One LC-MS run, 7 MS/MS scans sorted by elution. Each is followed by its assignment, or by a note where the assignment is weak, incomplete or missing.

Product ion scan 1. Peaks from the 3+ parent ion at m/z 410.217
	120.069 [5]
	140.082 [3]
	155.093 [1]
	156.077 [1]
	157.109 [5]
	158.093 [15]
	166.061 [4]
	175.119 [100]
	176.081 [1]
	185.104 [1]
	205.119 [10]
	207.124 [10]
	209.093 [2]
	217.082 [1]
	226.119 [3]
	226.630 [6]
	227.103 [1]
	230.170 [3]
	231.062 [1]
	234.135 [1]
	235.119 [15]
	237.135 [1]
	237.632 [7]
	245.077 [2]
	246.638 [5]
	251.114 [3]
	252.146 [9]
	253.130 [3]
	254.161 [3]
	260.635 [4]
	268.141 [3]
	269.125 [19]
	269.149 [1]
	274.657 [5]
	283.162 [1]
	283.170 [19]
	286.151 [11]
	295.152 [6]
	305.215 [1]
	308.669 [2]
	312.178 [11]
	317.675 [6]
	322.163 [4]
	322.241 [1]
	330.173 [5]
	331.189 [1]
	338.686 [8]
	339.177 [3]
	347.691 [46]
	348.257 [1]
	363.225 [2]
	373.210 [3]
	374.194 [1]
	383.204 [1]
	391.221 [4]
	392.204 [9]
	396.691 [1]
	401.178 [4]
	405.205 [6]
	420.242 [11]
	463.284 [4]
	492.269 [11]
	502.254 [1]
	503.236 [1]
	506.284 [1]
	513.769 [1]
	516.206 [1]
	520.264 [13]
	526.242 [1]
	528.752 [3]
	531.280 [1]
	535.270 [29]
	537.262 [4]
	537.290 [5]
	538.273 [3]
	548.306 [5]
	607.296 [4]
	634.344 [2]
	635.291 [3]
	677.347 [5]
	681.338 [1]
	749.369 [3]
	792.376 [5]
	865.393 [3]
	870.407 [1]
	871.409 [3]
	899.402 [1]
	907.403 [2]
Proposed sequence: (+304.21)-DDERPHR
Estimated probability: 95%
Competing matches: none close
Calculated mass: 1227.6281 Da | Cleavages seen: 6 of 6 | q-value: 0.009 | Measured neutral mass: 1227.629 Da
Fragment matches: 157.109 y1-H2O; 158.093 y1-NH3; 175.119 y1; 205.119 y3^2+; 207.124 int(PH-CO); 217.082 int(DE-CO); 235.119 int(PH); 245.077 int(DE); 254.161 int(RP); 268.141 int(ER-H2O); 274.657 y4-NH3^2+; 283.170 y4^2+; 286.151 int(ER); 295.152 y2-NH3; 305.215 intact tag; 312.178 y2; 338.686 y5-H2O^2+; 339.177 y5-NH3^2+; 347.691 y5^2+; 383.204 int(ERP); 391.221 y3-H2O; 392.204 y3-NH3; 396.691 y6-NH3^2+; 401.178 int(DER); 405.205 y6^2+; 420.242 b1; 520.264 int(ERPH); 535.270 b2; 548.306 y4-NH3; 677.347 y5-NH3; 792.376 y6-NH3

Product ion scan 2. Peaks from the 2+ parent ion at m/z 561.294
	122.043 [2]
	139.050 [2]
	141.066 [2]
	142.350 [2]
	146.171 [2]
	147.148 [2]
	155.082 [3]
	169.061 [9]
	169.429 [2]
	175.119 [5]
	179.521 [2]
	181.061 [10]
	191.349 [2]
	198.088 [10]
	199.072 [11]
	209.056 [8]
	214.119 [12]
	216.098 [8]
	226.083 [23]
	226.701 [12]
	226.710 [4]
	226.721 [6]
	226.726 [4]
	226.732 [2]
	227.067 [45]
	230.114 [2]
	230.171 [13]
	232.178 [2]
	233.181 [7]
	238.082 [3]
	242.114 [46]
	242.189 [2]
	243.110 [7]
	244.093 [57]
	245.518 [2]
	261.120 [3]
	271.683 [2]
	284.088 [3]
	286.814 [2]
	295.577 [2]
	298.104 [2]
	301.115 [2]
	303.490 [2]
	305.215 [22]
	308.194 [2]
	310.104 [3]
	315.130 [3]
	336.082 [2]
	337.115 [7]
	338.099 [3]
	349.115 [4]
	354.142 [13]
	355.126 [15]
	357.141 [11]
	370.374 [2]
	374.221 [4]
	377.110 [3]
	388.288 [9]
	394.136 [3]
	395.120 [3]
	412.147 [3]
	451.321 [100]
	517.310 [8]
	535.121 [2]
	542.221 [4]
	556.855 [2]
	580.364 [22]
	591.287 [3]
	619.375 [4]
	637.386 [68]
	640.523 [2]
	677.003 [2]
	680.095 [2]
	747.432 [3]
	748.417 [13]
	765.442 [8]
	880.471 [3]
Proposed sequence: (+42.01)-AQDQGEK(+304.21)
Estimated probability: 75%
Competing matches: none close
Measured neutral mass: 1120.573 Da
Fragment matches: 214.119 a2; 216.098 int(QD-CO); 242.114 b2; 244.093 int(QD); 301.115 int(DQG); 305.215 intact tag; 315.130 int(QGE); 357.141 b3; 374.221 y4-H2O^2+; 451.321 y1; 542.221 b5; 580.364 y2; 619.375 y3-H2O; 637.386 y3; 747.432 y4-H2O; 748.417 y4-NH3; 765.442 y4; 880.471 y5

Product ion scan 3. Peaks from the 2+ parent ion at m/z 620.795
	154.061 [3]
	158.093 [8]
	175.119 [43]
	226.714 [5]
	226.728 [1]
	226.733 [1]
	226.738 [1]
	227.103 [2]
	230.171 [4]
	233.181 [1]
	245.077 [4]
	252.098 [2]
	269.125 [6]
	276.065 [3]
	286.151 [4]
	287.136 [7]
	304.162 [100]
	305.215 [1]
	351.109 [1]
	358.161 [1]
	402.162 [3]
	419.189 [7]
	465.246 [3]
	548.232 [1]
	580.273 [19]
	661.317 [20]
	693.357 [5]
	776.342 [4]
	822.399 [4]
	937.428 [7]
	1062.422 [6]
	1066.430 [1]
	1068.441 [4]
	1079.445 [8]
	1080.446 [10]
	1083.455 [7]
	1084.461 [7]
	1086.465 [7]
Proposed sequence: (+304.21)-C(+57.02)DLEDER
Estimated probability: 99%
Competing matches: none close
Calculated mass: 1239.5726 Da | Cleavages seen: 6 of 6 | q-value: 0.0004 | Measured neutral mass: 1239.575 Da
Fragment matches: 158.093 y1-NH3; 175.119 y1; 245.077 int(ED); 286.151 y2-H2O; 287.136 y2-NH3; 304.162 y2; 305.215 intact tag; 358.161 int(DLE); 402.162 y3-NH3; 419.189 y3; 465.246 b1; 548.232 y4; 580.273 b2; 661.317 y5; 693.357 b3; 776.342 y6; 822.399 b4; 937.428 b5

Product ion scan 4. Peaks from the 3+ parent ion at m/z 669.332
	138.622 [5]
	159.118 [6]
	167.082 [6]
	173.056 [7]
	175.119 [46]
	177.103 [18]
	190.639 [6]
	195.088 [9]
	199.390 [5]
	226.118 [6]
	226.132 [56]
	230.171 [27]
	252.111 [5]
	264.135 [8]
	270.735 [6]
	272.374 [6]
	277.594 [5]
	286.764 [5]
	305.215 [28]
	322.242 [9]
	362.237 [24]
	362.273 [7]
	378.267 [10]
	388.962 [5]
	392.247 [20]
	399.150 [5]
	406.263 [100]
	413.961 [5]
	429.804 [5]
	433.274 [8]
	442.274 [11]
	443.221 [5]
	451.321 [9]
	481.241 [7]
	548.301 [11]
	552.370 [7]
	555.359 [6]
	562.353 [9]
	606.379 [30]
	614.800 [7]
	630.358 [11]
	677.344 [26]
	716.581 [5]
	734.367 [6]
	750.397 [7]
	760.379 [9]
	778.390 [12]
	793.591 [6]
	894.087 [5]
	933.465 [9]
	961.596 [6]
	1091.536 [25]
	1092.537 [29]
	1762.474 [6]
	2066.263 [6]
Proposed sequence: (+304.21)-QDETHGTSTDNEVIR
Estimated probability: 98%
Competing matches: none close
Calculated mass: 2004.9673 Da | Cleavages seen: 8 of 14 | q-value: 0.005 | Measured neutral mass: 2004.974 Da
Fragment matches: 175.119 y1; 305.215 intact tag; 433.274 b1; 548.301 b2; 614.800 y11^2+; 630.358 y5; 677.344 b3; 750.397 a4; 760.379 b4-H2O; 778.390 b4; 933.465 y8; 1091.536 y10; 1092.537 y10 isotope

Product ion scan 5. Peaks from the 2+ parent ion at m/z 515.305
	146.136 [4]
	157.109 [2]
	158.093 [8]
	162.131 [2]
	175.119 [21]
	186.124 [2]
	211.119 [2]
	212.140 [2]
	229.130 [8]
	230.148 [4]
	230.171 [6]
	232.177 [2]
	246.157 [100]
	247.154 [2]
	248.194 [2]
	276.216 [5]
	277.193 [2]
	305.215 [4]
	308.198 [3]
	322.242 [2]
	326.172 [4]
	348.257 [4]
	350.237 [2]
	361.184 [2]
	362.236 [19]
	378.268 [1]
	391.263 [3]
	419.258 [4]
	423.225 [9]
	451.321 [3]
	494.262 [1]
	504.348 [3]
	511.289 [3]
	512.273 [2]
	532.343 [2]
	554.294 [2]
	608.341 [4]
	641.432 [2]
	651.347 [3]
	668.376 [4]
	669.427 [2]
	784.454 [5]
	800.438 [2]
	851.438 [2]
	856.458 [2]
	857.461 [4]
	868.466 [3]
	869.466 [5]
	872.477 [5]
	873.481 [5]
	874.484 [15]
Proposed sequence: (+304.21)-GPPLDAR
Estimated probability: 55%
Competing matches: none close
Measured neutral mass: 1028.595 Da
Fragment matches: 157.109 y1-H2O; 158.093 y1-NH3; 175.119 y1; 229.130 y2-NH3; 246.157 y2; 305.215 intact tag; 308.198 int(PPL); 326.172 int(PLD); 361.184 y3; 362.236 b1; 423.225 int(PPLD); 494.262 int(PPLDA); 554.294 y5-NH3; 641.432 a4; 651.347 y6-NH3; 668.376 y6; 669.427 b4; 784.454 b5

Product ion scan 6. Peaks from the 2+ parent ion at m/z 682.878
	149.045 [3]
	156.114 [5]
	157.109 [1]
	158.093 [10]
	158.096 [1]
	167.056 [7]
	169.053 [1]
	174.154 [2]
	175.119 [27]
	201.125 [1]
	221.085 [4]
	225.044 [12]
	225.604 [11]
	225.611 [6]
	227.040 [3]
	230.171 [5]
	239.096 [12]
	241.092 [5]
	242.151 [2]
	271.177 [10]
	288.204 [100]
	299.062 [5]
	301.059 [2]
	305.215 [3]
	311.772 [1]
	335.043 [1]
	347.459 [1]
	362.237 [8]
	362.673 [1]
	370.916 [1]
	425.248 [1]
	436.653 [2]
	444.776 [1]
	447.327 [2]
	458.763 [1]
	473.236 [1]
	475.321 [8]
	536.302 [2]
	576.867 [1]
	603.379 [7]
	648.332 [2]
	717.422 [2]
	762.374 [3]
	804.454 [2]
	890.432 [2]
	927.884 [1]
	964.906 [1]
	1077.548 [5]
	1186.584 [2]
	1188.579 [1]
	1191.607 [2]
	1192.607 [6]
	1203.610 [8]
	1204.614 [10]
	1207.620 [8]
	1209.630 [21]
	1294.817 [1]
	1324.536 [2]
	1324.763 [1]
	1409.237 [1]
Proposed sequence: (+304.21)-GLQNSASDLR
Estimated probability: 99%
Competing matches: none close
Calculated mass: 1363.7380 Da | Cleavages seen: 7 of 9 | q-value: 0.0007 | Measured neutral mass: 1363.741 Da
Fragment matches: 157.109 y1-H2O; 158.093 y1-NH3; 175.119 y1; 242.151 int(LQ); 271.177 y2-NH3; 288.204 y2; 305.215 intact tag; 362.237 b1; 447.327 a2; 473.236 y4-NH3; 475.321 b2; 603.379 b3; 648.332 y6; 717.422 b4; 762.374 y7; 804.454 b5; 890.432 y8; 1077.548 b8

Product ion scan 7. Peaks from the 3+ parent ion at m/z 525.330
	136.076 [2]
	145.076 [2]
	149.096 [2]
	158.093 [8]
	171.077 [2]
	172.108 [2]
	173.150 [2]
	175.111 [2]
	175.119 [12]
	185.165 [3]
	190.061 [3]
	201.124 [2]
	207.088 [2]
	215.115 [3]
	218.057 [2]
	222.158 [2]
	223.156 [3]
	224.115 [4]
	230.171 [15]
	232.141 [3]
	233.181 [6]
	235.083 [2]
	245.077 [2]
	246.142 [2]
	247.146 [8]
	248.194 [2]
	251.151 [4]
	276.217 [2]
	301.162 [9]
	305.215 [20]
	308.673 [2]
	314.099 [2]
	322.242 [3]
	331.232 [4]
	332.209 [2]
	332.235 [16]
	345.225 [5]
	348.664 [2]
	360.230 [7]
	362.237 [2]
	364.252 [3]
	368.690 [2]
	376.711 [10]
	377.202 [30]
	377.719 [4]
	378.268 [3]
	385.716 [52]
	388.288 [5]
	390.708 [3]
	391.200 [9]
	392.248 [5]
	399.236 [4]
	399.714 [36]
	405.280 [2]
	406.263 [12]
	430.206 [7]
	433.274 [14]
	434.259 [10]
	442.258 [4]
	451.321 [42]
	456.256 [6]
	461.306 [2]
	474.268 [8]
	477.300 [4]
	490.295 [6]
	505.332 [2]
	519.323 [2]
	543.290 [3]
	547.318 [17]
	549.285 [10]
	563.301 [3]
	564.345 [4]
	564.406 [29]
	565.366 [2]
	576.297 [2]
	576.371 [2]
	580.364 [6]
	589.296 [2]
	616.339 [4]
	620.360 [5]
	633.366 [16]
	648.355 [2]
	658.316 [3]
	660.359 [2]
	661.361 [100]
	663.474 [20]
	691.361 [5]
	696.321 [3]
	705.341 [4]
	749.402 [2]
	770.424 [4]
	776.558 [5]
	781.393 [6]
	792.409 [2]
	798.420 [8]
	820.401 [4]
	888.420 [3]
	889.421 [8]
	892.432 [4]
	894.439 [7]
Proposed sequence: (+304.21)-QGGNHLVLK(+304.21)
Estimated probability: 99%
Competing matches: none close
Calculated mass: 1572.9597 Da | Cleavages seen: 8 of 8 | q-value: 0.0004 | Measured neutral mass: 1572.968 Da
Fragment matches: 223.156 int(HL-CO); 251.151 int(HL); 305.215 intact tag; 390.708 b5-H2O^2+; 391.200 b5-NH3^2+; 399.714 b5^2+; 405.280 a1; 433.274 b1; 451.321 y1; 456.256 b6^2+; 490.295 b2; 519.323 p-H2O^3+; 547.318 b3; 564.406 y2; 633.366 a4; 661.361 b4; 663.474 y3; 770.424 a5; 776.558 y4; 781.393 b5-NH3; 798.420 b5

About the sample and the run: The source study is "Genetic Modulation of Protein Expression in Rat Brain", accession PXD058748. Taxonomy: Rattus norvegicus. Sample details: material: whole brain. The enzyme used for digestion was trypsin. Run on Orbitrap Fusion, fragmented with HCD.